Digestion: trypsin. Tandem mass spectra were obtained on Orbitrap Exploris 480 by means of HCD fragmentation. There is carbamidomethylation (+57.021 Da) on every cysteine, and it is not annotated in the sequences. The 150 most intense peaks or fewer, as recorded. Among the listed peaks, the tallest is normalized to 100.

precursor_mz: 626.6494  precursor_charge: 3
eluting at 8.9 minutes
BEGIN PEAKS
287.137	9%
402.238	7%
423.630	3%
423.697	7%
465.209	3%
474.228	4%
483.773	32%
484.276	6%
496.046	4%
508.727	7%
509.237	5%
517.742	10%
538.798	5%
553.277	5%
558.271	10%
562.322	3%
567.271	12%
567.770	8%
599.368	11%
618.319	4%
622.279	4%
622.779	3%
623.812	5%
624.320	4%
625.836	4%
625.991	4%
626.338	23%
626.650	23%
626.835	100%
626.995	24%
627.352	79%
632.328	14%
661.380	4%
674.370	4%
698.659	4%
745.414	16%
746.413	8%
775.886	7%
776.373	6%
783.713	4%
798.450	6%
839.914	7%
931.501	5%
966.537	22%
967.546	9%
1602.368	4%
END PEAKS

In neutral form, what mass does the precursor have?
1876.926 Da = 3 × (m/z − 1.00728).

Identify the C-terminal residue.
Lysine, K.

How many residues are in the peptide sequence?
Residues: 17.

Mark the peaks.
402.238	y_4
423.697	b_7²⁺
465.209	b_8-H2O²⁺
474.228	b_8²⁺
508.727	b_9-H2O²⁺
517.742	b_9²⁺
558.271	b_10-H2O²⁺
567.271	b_10²⁺
567.770	b_10²⁺+i
623.812	b_11²⁺
626.650	prec³⁺
632.328	y_6
745.414	y_7
746.413	y_7+i
775.886	y_14²⁺
839.914	y_15²⁺
931.501	y_9

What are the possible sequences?
AQKHEHDTSVITESAPK, almost certain, 99%
Probable second peptide in the scan: TGQPAHVSSGALK/2 at m/z 626.84, with b_3 287.137, y_6 562.322, y_8 798.450, y_10 966.537